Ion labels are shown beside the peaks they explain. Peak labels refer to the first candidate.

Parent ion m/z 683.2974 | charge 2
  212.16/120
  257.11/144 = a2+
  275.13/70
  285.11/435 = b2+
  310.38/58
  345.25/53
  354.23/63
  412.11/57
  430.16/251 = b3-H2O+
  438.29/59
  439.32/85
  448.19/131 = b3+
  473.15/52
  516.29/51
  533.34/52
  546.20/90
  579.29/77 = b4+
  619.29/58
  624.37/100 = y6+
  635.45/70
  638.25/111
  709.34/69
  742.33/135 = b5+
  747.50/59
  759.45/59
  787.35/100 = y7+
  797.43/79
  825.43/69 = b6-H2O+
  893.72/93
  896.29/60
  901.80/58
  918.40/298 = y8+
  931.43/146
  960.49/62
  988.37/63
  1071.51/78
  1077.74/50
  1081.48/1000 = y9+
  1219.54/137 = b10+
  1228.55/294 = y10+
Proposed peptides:
1) HFYMYTSSSDK (confident, 99%)
Theoretical neutral mass: 1364.5707 Da
Matched intensity: 62%
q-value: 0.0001
From protein: ATP-dependent RNA helicase (CGC20_32725, A0A3S5H7H8)
Location: 316-326
Taxon: Leishmania donovani
Precursor neutral mass: 1364.580 Da

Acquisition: Species: Leishmania donovani. Recorded for this sample: strain: HU3; material: promastigote cells; time: mid-logarithmic growth phase; medium: RPMI with 10% fetal bovine serum and hemin. Enzyme: trypsin. The mass spectrometer used for acquisition was LTQ Orbitrap Velos. Expect fragment mass errors of up to 0.5 m/z.